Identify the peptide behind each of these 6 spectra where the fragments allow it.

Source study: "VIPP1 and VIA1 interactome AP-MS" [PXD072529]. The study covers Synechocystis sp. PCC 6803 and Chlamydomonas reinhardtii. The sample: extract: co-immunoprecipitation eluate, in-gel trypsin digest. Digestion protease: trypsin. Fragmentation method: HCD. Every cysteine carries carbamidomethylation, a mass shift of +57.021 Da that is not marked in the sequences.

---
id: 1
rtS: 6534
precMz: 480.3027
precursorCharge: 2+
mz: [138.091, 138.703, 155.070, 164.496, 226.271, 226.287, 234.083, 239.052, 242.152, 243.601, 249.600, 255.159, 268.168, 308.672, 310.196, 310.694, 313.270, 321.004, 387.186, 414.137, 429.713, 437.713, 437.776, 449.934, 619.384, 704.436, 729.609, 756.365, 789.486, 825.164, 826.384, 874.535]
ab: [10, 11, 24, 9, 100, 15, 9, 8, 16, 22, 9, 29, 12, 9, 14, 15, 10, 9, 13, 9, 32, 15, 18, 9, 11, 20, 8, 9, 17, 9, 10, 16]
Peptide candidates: no reliable match

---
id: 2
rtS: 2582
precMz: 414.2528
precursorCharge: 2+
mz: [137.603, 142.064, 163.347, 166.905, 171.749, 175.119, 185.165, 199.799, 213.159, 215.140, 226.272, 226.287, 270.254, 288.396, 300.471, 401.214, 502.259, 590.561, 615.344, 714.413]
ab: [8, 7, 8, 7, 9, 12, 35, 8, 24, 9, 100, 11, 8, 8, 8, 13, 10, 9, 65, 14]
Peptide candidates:
1. LVLTPER: 95%
Assigned peaks: 175.119 (y(1)), 401.214 (y(3)), 502.259 (y(4)), 615.344 (y(5)), 714.413 (y(6)), 213.159 (b(2)), 185.165 (a(2)), 215.140 (LT internal)

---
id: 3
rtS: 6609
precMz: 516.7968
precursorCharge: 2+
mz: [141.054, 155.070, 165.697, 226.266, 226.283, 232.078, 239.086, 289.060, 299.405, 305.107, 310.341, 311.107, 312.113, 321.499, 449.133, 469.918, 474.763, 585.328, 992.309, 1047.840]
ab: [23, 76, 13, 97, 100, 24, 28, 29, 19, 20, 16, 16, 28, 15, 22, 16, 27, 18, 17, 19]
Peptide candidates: unassigned

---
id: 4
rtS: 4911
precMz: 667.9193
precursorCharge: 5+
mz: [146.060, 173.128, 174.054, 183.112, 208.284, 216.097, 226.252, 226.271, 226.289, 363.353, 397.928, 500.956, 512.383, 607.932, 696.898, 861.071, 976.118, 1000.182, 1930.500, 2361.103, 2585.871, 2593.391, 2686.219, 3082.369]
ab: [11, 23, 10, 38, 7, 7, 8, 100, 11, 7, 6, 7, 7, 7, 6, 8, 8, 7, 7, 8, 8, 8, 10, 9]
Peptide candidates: not identified

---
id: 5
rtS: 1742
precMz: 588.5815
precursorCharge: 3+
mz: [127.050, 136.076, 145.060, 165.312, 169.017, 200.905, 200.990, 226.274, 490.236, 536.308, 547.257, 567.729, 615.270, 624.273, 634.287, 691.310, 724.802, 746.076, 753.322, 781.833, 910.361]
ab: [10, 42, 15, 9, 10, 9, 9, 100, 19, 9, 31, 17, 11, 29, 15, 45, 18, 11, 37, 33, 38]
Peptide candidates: unknown

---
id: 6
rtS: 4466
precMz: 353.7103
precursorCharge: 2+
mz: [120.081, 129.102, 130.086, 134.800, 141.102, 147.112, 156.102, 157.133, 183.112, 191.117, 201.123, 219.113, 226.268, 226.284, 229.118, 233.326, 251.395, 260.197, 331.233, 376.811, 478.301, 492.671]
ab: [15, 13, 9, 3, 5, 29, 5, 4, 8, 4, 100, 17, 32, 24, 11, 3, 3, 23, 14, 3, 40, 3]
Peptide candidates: unidentified